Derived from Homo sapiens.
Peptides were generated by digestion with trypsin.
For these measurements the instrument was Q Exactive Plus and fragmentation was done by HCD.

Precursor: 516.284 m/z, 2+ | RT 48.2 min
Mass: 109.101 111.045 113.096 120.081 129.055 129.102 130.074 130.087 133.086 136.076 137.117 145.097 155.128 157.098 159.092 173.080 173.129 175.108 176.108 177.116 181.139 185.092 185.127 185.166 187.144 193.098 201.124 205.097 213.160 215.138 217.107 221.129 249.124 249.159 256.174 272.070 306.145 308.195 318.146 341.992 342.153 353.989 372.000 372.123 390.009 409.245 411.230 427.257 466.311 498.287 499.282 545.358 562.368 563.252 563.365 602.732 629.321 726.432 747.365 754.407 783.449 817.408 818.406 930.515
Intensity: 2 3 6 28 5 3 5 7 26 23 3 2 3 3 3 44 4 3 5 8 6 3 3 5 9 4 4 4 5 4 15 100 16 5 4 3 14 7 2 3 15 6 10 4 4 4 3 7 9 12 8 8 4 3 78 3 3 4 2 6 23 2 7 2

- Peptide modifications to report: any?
  Yes. What should be reported: a heavy SILAC label on K9.

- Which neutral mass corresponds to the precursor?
  Subtract 1.00728 from the m/z and multiply the result by 2: 1030.553 Da.

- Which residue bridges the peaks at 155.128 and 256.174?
  The observed gap, 101.046, agrees with the residue mass of threonine (T), 101.048.

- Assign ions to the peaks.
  {"155.128": "y(1) +K(+8)", "256.174": "y(2) +T", "466.311": "y(4) +PL", "563.365": "y(5) +P", "726.432": "y(6) +Y", "783.449": "y(7) +G", "930.515": "y(8) +F", "249.124": "b(2) +TF", "306.145": "b(3) +G", "137.117": "y(1)-H2O", "545.358": "y(5)-H2O", "221.129": "a(2)", "187.144": "internal LT-CO", "205.097": "internal FG", "215.138": "internal LT", "308.195": "internal PPL", "318.146": "internal GYP", "409.245": "internal PPLT", "120.081": "Imm-F", "136.076": "Imm-Y"}

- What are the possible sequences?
  #1 TFGYPPLTK(+8) - 0.90

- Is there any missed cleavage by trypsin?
  Zero.

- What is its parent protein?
  Kynurenine--oxoglutarate transaminase 1 (KYAT1, Q16773), residues 66 to 74.